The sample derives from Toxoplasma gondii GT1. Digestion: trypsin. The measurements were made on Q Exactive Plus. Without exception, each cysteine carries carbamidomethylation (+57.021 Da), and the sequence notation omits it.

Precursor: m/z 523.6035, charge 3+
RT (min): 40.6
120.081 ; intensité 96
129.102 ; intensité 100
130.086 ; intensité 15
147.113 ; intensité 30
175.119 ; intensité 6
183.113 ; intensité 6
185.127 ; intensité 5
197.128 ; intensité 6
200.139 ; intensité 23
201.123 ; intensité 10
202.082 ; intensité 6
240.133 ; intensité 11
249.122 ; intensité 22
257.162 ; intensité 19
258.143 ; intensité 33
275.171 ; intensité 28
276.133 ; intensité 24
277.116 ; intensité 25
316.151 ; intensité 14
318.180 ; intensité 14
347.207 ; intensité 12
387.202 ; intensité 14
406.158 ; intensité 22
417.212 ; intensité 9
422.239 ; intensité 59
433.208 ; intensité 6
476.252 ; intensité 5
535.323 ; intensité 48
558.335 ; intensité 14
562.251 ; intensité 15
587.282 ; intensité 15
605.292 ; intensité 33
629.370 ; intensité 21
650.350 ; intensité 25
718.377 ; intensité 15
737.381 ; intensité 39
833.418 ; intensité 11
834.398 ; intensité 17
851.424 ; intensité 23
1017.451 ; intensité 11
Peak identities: 147.11 -> y1 +K, 275.17 -> y2 +Q, 422.24 -> y3 +F, 535.32 -> y4 +L, 650.35 -> y5 +D, 737.38 -> y6 +S, 851.42 -> y7 +N, 200.14 -> b2 +AK, 347.21 -> b3 +F, 476.25 -> b4 +E, 605.29 -> b5 +E, 718.38 -> b6 +L, 129.10 -> y1-H2O, 130.09 -> y1-NH3, 257.16 -> y2-H2O, 258.14 -> y2-NH3, 833.42 -> y7-H2O, 834.40 -> y7-NH3, 417.21 -> y7-H2O++, 183.11 -> b2-NH3, 587.28 -> b5-H2O, 1017.45 -> b9-NH3, 202.08 -> NS internal, 249.12 -> FE-CO internal, 276.13 -> FQ internal, 277.12 -> FE internal, 316.15 -> SDL internal, 406.16 -> FEE internal, 120.08 -> imm. F
Proposed peptide: AKFEELNSDLFQK [99%]
Modifications: none; Calculated mass: 1567.7882 Da; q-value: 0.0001; Source protein: Chaperonin protein BiP (TGGT1_311720, A0A125YJG4); Species: Toxoplasma gondii; Order not shown by the fragments: A1-K2